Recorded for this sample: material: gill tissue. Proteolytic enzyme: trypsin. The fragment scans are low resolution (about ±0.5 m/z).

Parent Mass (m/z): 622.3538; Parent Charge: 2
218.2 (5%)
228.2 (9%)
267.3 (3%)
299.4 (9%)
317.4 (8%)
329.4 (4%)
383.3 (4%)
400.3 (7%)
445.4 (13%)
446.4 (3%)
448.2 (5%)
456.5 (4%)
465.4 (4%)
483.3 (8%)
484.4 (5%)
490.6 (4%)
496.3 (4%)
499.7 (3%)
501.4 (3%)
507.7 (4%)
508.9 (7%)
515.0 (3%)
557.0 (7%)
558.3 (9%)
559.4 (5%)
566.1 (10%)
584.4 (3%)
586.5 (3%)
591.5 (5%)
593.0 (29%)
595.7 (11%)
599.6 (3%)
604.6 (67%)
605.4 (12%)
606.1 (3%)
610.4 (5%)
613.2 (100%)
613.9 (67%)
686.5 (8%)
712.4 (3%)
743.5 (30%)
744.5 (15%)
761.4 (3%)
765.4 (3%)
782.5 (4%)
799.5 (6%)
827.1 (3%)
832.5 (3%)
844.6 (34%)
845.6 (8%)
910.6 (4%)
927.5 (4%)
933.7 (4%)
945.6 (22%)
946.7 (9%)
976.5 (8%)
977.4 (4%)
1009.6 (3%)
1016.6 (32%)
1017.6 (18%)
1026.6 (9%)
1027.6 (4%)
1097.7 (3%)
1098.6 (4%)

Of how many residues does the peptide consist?
12 amino acid residues.

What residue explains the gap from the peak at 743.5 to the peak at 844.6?
The observed gap, 101.1, agrees with the residue mass of threonine (T), 101.0.

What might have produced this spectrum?
INATTGQIQVAK (prob. 0.99)

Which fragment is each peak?
| m/z | ion |
|---|---|
| 218.2 | y2 |
| 317.4 | y3 |
| 445.4 | y4 |
| 743.5 | y7 |
| 844.6 | y8 |
| 945.6 | y9 |
| 1016.6 | y10 |
| 508.9 | y10^2 |
| 566.1 | y11^2 |
| 228.2 | b2 |
| 400.3 | b4 |
| 501.4 | b5 |
| 799.5 | b8 |
| 927.5 | b9 |
| 1026.6 | b10 |
| 1097.7 | b11 |
| 383.3 | b4-NH3 |
| 483.3 | b5-H2O |
| 782.5 | b8-NH3 |
| 910.6 | b9-NH3 |
| 1009.6 | b10-NH3 |
| 299.4 | b3 or y3-H2O |
| 558.3 | b6 or y5 |
| 613.2 | parent-H2O^2 |
| 446.4 | y4 13C |
| 744.5 | y7 13C |
| 845.6 | y8 13C |
| 946.7 | y9 13C |
| 1017.6 | y10 13C |
| 1027.6 | b10 13C |

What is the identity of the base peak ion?
You are looking at parent-H2O^2 at m/z 613.2, which corresponds to the whole peptide after loss of water.